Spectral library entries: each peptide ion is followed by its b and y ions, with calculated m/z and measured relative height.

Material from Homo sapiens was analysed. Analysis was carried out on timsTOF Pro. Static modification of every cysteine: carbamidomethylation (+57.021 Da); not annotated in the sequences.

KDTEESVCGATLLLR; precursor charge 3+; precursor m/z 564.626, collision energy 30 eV
244.13|0.559(b2) 288.20|0.351(y2)
401.29|0.500(y3) 501.79|0.596(y9++)
589.75|0.537(b11++) 603.26|0.436(b5)
615.42|0.644(y5) 686.46|0.484(y6)
690.29|0.271(b6) 743.48|0.952(y7)
789.36|0.495(b7) 903.51|0.346(y8)
949.39|1.000(b8) 1006.41|0.569(b9)
1077.45|0.138(b10)

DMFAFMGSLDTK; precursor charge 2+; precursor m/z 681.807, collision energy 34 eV
394.14|0.409(b3) 465.18|0.795(b4)
476.27|0.354(y4) 563.30|0.348(y5)
612.25|0.520(b5) 620.33|1.000(y6)
743.29|0.403(b6) 751.37|0.514(y7)
898.43|0.729(y8) 969.47|0.580(y9)
1116.54|0.890(y10)

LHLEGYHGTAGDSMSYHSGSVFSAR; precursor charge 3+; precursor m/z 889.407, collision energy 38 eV
493.28|0.405(b4) 540.27|1.000(b10++)
550.30|0.710(b5) 555.77|0.702(y10++)
713.36|0.504(b6) 723.38|0.359(y7)
794.35|0.336(y15++) 810.41|0.565(y8)
850.42|0.076(b7) 908.90|0.817(y18++)
947.47|0.496(y9) 1008.49|0.427(b9)
1110.53|0.771(y10) 1208.53|0.427(y23++)

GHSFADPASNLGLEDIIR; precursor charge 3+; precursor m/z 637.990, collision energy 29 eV
429.19|0.121(b4) 435.69|0.658(b9++)
516.31|0.618(y4) 565.31|0.893(y10++)
577.76|0.638(b12++) 615.25|0.745(b6)
645.36|0.873(y5) 783.34|0.570(b8)
815.46|0.255(y7) 870.37|0.409(b9)
984.42|1.000(b10) 1042.59|0.416(y9)
1097.50|0.228(b11) 1511.68|0.067(b15)

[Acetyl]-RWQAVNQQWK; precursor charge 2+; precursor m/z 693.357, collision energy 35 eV
385.20|0.404(b2) 584.29|0.376(b4)
589.31|0.773(y4) 683.36|0.241(b5)
703.35|0.873(y5) 873.46|1.000(y7)